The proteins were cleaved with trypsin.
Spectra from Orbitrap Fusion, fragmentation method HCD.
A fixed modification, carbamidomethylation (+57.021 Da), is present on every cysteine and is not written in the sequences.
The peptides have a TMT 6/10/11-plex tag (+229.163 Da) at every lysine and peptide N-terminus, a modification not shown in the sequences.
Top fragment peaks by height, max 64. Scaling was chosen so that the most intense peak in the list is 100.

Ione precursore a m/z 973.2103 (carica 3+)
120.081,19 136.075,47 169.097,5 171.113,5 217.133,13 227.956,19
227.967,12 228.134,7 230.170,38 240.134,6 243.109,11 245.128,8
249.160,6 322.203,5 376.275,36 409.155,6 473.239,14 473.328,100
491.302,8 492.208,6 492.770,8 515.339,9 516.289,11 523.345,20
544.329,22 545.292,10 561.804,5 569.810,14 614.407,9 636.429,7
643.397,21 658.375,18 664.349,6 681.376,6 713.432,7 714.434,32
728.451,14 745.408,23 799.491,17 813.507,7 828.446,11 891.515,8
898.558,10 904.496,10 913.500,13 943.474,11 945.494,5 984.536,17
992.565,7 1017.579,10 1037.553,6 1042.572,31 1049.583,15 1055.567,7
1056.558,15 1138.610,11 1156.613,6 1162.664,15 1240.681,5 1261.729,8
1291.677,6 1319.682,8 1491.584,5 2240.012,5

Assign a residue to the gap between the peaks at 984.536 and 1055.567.
That is a gap of 71.031, so it matches alanine (A) (residue mass 71.037).

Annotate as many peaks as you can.
376.275 -> y1 +K; 473.328 -> y2 +P; 904.496 -> y6; 1017.579 -> y7 +L; 545.292 -> b2 +EW; 658.375 -> b3 +I; 745.408 -> b4 +S; 913.500 -> b6 +PA; 984.536 -> b7 +A; 1055.567 -> b8 +A; 1156.613 -> b9 +T; 1319.682 -> b10 +Y; 1037.553 -> b8-H2O; 1138.610 -> b9-H2O; 240.134 -> int PAA; 136.075 -> imm Y; 230.170 -> whole tag

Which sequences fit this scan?
1. EWISPAAATYIINQLLTSQDPK, 0.99

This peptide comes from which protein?
Zinc carboxypeptidase A 1 (CG2915, Q86P95), residues 212 to 233; it is shared, with other genes numbering 1.

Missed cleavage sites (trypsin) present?
None present.

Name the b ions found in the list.
b2, b3, b4, b6, b7, b8, b9 and b10.